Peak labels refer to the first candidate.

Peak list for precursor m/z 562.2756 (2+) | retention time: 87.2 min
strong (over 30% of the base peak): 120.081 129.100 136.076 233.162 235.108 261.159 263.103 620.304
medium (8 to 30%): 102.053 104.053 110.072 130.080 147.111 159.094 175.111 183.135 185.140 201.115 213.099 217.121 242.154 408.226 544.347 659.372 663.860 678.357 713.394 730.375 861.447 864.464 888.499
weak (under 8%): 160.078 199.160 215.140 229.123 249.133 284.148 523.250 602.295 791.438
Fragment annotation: 147.111 y1, 261.159 y2, 408.226 y3, 523.250 y4, 620.304 y5, 861.447 y7, 263.103 b2, 602.295 y5-H2O, 235.108 a2, 120.081 Imm-F
Best match: DFLQPDFNK
Probability correct: 99%
Elemental formula: C52H74N12O16 | Theoretical neutral mass: 1122.5346 Da | Mass error: +1.8 ppm | Intensity explained: 43% | Bonds covered: 6 of 8 | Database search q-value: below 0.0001 | Source protein: Amidase domain-containing protein (FAAHL, A0A8V1A316) | Species: Gallus gallus | Observed mass: 1122.537 Da | Residues whose order the peaks leave open: D1-F2, L3-Q4

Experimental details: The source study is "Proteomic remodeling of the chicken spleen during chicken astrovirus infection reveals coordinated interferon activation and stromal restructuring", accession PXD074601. Sample species: Gallus gallus. Sample details: strain: specific-pathogen-free White Leghorn; material: spleen; time: 4 days post-infection. The proteins were cleaved with trypsin. Instrument | Q Exactive.